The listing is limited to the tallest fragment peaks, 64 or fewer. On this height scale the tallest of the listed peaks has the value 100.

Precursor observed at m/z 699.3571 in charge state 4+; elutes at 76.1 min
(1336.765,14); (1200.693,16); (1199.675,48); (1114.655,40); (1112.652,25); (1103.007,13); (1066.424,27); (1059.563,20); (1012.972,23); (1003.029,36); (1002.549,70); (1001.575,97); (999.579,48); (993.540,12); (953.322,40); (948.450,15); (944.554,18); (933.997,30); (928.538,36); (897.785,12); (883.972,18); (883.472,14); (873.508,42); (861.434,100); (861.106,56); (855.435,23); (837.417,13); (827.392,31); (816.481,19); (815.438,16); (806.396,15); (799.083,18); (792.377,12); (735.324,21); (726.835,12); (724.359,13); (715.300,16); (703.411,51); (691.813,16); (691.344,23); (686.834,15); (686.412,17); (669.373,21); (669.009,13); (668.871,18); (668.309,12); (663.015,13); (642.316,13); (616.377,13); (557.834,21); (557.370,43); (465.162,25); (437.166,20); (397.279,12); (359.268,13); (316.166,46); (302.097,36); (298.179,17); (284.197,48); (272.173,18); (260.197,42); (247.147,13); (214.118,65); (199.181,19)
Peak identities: y2 +IK = 260.20 | y3 +V = 359.27 | y5 +PT = 557.37 | y6 +E = 686.41 | y7 +E = 815.44 | y8 +L = 928.54 | y9 +A = 999.58 | y10 +L = 1112.65 | y11 +S = 1199.68 | y12 +H = 1336.77 | y12^2 = 668.87 | y16^2 = 883.47 | y17^2 +T = 934.00 | y18^2 +H = 1002.55 | y21^3 +DYI = 799.08 | y22^3 +D = 837.42 | y23^3 +A = 861.11 | b2 +NV = 214.12 | y6-NH3 = 669.37 | y18-H2O^2 = 993.54 | int(PTV) = 298.18 | int(ADD) = 302.10 | int(ADDY) = 465.16 | y23^3 isotope = 861.43 | y16^2 isotope = 883.97
Call: NVADDYIHTAAC(pam)LHSLALEEPTVIK
Match confidence: 99%
Mods: propionamide on C12 | Formula: C123H196N32O40S | Bonds covered: 16 of 24 | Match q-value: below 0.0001 | Protein: Sorting nexin-5 (SNX5, Q3ZBM5) | Organism: Bos taurus | Measured neutral mass: 2793.399 Da | Order taken from the database: N1-V2, D5-I7, A10-L13, P21-T22, I24-K25
Probable second peptide in the scan: VAIIGAGISGLASIR, charge 2, m/z 699.43; its peaks: b3 = 284.20 | b4 = 397.28 | y6 = 616.38 | y7 = 703.41 | y10 = 944.55 | y11 = 1001.58 | y12 = 1114.66

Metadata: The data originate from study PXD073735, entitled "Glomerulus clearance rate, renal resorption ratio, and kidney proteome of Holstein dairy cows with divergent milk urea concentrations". The biological material was derived from Bos taurus. Conditions of this sample: strain: German Holstein; material: kidney cortex and medulla; medium: total mixed ration, 15% crude protein. The protease used was trypsin. Which instrument? Q Exactive HF.